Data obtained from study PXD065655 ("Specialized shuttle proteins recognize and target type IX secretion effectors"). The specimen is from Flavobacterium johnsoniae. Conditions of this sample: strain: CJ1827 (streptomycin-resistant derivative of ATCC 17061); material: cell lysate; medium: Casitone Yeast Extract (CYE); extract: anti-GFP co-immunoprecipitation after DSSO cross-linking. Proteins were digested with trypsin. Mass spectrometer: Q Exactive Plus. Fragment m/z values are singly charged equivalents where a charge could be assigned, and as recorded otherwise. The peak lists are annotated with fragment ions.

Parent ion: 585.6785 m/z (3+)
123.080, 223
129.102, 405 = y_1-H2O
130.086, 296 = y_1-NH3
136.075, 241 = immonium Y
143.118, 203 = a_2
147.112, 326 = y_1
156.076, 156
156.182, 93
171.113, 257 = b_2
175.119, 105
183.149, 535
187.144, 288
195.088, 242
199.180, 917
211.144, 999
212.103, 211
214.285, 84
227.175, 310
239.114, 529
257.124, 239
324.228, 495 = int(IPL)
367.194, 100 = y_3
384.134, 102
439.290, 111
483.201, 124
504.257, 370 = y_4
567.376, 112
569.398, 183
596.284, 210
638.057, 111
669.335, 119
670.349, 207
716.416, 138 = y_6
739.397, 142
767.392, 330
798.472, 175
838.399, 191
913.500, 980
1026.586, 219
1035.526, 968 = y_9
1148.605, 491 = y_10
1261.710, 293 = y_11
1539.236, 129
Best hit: LGIPLIIGFDVIHGYK [99%]
PTMs: none; Formula: C86H135N19O20; Theoretical neutral mass: 1754.0131 Da; Precursor error: +0.3 ppm; Bond coverage: 8 of 15; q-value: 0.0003; Precursor neutral mass: 1754.014 Da